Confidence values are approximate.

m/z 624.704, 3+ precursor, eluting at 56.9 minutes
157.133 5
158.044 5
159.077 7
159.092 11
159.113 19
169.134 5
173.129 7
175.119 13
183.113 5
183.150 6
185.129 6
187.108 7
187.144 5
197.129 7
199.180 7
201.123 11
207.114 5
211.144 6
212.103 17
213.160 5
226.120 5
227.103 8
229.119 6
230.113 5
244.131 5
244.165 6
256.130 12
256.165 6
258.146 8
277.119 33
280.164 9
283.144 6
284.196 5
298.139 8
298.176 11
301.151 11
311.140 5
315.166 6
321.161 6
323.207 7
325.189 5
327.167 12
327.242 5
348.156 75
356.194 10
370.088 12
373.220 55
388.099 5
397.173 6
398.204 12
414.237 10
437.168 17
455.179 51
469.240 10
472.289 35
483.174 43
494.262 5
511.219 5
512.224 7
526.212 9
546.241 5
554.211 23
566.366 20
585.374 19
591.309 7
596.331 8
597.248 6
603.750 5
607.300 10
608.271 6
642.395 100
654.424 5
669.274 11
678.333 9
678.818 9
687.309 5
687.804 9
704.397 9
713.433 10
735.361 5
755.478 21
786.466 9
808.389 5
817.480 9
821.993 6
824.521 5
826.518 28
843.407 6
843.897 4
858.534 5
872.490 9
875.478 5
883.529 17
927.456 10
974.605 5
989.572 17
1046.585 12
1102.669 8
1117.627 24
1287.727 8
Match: ASAALLDKLYALGLVPTR, 99%
PTMs: none; Explained intensity: 38%; Backbone bonds with an ion: 13 of 17; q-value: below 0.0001; Protein: U3 small nucleolar ribonucleoprotein protein IMP3 (IMP3, Q9NV31); Location: 75-92; Species: Homo sapiens; Neutral mass: 1871.090 Da; Residues the ladder does not order: A1-S2, L6-K8, P16-T17
Annotated peaks:
175.119: y1
373.220: y3
472.289: y4
585.374: y5
642.395: y6
755.478: y7
826.518: y8
989.572: y9
1102.669: y10
821.993: y15 2+
159.077: b2
230.113: b3
301.151: b4
414.237: b5
883.529: b9
1046.585: b10
1117.627: b11
1287.727: b13
356.194: y3-NH3
212.103: b3-H2O
283.144: b4-H2O
256.165: int AAL
280.164: int VPT-H2O
284.196: int LGL
298.176: int VPT

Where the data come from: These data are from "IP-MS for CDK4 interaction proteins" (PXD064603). The sample was sourced from Homo sapiens. Sample details: strain: HEK-293T; material: cells; genotype: Flag-CDK4 overexpression; treatment: anti-Flag immunoprecipitation; time: 48 h after transfection; extract: Flag M2-agarose pull-down, SDS-PAGE. Peptides were generated by digestion with trypsin. Spectra were recorded on Orbitrap Fusion Lumos using HCD fragmentation.